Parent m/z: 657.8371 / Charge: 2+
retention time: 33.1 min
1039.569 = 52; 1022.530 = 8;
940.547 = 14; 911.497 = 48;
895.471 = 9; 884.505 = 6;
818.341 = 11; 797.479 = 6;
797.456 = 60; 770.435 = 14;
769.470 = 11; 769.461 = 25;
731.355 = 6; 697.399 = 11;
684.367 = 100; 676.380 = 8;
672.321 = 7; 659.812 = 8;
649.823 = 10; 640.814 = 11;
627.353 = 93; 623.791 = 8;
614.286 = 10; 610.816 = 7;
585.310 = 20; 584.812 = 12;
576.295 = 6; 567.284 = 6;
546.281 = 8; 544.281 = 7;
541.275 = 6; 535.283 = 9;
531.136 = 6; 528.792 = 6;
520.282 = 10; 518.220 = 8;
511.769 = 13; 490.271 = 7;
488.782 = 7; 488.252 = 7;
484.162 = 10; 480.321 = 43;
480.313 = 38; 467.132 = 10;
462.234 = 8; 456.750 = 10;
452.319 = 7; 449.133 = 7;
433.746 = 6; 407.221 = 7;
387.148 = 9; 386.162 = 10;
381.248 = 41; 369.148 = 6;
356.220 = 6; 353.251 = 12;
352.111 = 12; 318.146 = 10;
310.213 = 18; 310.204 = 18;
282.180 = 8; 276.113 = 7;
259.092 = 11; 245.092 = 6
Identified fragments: 684.37 b(7), 627.35 b(6), 797.46 b(8), 1039.57 b(10), 911.50 b(9), 480.32 b(5), 381.25 b(4), 769.46 a(8), 310.21 b(3), 818.34 y(7)-NH3, 259.09 y(2)-NH3, 614.29 y(5)-NH3, 386.16 y(3)-H2O, 318.15 int. AVM(+15.99), 387.15 y(3)-NH3, 282.18 int. PLA, 518.22 y(4), 1022.53 b(10)-NH3
ID: VPLAVM(+15.99)GLNQQE (confidence 98%)
Monoisotopic mass: 1313.6649 Da
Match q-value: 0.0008
Protein's organism: Caulobacter vibrioides
Measured neutral mass: 1313.660 Da
Specificity: one end was not made by the enzyme

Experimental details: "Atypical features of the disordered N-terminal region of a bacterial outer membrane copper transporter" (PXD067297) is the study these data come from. Species of origin: Caulobacter vibrioides NA1000. Enzymatic digestion was performed using trypsin. Data acquired on timsTOF Pro.